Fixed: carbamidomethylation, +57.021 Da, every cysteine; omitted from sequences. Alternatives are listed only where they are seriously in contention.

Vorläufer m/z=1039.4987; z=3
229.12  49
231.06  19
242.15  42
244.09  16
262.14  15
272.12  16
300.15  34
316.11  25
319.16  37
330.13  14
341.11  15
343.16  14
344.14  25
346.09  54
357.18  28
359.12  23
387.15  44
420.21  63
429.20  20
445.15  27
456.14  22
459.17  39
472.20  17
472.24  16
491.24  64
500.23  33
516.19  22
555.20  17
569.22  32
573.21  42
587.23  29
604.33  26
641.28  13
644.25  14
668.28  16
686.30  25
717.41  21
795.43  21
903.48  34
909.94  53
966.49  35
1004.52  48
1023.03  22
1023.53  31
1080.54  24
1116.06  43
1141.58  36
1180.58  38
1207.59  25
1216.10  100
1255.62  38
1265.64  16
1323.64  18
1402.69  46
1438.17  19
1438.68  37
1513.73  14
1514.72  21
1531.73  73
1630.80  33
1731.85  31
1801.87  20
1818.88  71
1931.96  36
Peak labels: 262.14 (y2); 319.16 (y3); 420.21 (y4); 491.24 (y5); 604.33 (y6); 717.41 (y7); 903.48 (y9); 1004.52 (y10); 1141.58 (y11); 1255.62 (y12); 1402.69 (y13); 1531.73 (y14); 1630.80 (y15); 1731.85 (y16); 1818.88 (y17); 909.94 (y17^2); 1931.96 (y18); 966.49 (y18^2); 1023.03 (y19^2); 1080.54 (y20^2); 1116.06 (y21^2); 1180.58 (y22^2); 1216.10 (y23^2); 1265.64 (y24^2); 1438.17 (y27^2); 242.15 (b3); 357.18 (b4); 472.20 (b5); 587.23 (b6); 686.30 (b7); 1513.73 (y14-H2O); 1801.87 (y17-NH3); 1207.59 (y23-NH3^2); 569.22 (b6-H2O); 668.28 (b7-H2O); 229.12 (internal-ID); 231.06 (internal-DD); 272.12 (internal-AEA); 300.15 (internal-AID); 316.11 (internal-EAD); 330.13 (internal-DDV); 344.14 (internal-IDD); 346.09 (internal-DDD); 387.15 (internal-AEAD); 429.20 (internal-EADI); 445.15 (internal-DDDV); 459.17 (internal-IDDD); 1023.53 (y19^2 isotope); 1438.68 (y27^2 isotope); 1514.72 (y14-H2O isotope)
Proposed peptides:
* GAIDDDVAEADIISTVEFNHTGELLATGDK: very high
Molecular formula: C133H210N34O52 | Intensity explained: 86% | From protein: Serine/threonine-protein phosphatase 2A 55 kDa regulatory subunit B (ppp2r2ab, A0A671Z067) | Protein positions: 23-52 | Organism: Sparus aurata | Residues the ladder does not order: G1-I3, G22-E23, D29-K30

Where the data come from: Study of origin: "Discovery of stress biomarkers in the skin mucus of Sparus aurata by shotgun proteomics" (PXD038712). Material from Sparus aurata was analysed. Sample conditions: material: skin mucus; treatment: hypoxia. Digestion: trypsin. Mass spectrometer used: Q Exactive.